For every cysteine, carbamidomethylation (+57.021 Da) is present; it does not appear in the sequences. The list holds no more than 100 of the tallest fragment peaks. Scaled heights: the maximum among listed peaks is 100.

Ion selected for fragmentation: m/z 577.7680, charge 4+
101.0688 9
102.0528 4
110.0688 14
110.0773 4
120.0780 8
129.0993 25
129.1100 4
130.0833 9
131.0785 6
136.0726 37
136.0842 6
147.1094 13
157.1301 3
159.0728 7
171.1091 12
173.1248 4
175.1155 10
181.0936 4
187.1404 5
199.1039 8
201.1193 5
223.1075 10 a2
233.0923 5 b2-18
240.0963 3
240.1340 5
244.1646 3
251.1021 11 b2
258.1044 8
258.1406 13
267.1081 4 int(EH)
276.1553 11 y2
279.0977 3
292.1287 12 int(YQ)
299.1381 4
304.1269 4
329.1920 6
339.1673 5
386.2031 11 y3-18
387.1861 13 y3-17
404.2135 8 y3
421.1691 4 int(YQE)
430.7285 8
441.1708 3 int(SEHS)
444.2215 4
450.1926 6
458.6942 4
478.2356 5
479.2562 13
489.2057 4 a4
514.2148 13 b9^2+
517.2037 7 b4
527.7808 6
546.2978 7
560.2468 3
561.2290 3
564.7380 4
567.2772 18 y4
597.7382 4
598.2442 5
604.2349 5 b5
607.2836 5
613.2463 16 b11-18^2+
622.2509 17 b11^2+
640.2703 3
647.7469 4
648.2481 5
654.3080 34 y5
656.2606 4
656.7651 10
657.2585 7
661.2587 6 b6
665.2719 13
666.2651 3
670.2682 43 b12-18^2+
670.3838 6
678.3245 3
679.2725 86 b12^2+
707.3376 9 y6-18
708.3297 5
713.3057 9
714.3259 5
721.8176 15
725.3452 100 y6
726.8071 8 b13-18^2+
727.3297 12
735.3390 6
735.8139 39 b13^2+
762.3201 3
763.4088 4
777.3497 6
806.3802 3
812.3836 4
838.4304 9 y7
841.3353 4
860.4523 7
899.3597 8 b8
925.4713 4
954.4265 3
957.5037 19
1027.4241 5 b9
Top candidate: YSEHSGTHQESNLIASYQEK [0.99]
PTMs: none | Molecular formula: C98H146N28O37 | Calculated monoisotopic mass: 2307.0404 Da | Precursor error: +1.1 ppm | Intensity explained: 51% | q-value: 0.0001 | Protein's organism: Homo sapiens

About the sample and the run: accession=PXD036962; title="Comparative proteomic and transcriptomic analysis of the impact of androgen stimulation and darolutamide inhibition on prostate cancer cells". The sample comes from Homo sapiens. Conditions of this sample: strain: VCaP; material: prostate cancer cell line. Proteolysis was carried out with trypsin. The instrument was Q Exactive Plus, and the fragmentation method was HCD.